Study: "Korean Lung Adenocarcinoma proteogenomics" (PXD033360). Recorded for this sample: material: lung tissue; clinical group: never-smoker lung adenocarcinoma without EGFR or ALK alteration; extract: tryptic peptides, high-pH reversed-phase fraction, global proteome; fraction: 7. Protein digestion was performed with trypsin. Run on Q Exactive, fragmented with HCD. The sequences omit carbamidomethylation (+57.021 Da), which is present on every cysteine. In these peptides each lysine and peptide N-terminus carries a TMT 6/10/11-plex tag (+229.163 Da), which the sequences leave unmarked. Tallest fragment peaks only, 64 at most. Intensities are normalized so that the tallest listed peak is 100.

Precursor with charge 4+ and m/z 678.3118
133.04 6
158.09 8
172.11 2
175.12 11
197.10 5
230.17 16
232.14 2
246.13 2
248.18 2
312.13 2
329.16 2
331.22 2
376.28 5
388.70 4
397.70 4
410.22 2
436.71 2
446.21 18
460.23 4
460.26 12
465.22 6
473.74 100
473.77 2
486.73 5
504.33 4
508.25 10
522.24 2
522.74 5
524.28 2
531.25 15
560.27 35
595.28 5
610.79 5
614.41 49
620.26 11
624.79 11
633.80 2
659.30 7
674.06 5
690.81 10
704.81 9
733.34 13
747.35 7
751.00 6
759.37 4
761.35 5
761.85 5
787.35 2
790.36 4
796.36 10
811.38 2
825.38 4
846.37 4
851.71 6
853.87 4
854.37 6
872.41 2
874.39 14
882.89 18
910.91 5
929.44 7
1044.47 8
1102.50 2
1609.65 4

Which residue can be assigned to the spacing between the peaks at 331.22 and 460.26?
The separation is 129.04, consistent with glutamate (E) at residue mass 129.04.

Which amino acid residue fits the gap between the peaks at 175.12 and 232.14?
The interval measures 57.02 and matches glycine (G), residue mass 57.02.

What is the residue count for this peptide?
Residue count: 20.

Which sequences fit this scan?
TECRDIDECLQN[Deamidated]GRICNNGR
Confidence: 99%
Next best: nothing close

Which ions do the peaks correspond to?
* 133.04 = imm(C(cam))
* 158.09 = y1-NH3+
* 175.12 = y1+
* 230.17 = tag ion
* 232.14 = y2+
* 329.16 = y3-NH3+
* 331.22 = b1+
* 388.70 = b4++
* 436.71 = y7-NH3++
* 446.21 = b5++
* 460.23 = y4+
* 460.26 = b2+
* 465.22 = y8-NH3++
* 473.74 = y8++
* 522.74 = y9-NH3++
* 531.25 = y9++
* 560.27 = b7++
* 595.28 = y10++
* 620.26 = y5+
* 624.79 = b8++
* 674.06 = prec-NH3++++
* 704.81 = b9++
* 733.34 = y6+
* 759.37 = b4-NH3+
* 761.35 = b10++
* 761.85 = b10++ M+1
* 787.35 = y13-H2O++
* 796.36 = y13++
* 825.38 = b11++
* 853.87 = y14++
* 854.37 = y14++ M+1
* 872.41 = y7-NH3+
* 874.39 = b5-NH3+
* 882.89 = b12++
* 929.44 = y8-NH3+
* 1044.47 = y9-NH3+
* 1102.50 = b7-NH3+

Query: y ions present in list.
y1, y2, y4, y5, y6, y8, y9, y10, y13 and y14.

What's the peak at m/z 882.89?
The signal at m/z 882.89 corresponds to b12++, namely the first 12 residues (TECRDIDECLQN), charge 2+.

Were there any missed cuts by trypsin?
n = 2; after R4 and R14.

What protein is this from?
Fibrillin-1 (FBN1, P35555), residues 526 to 545.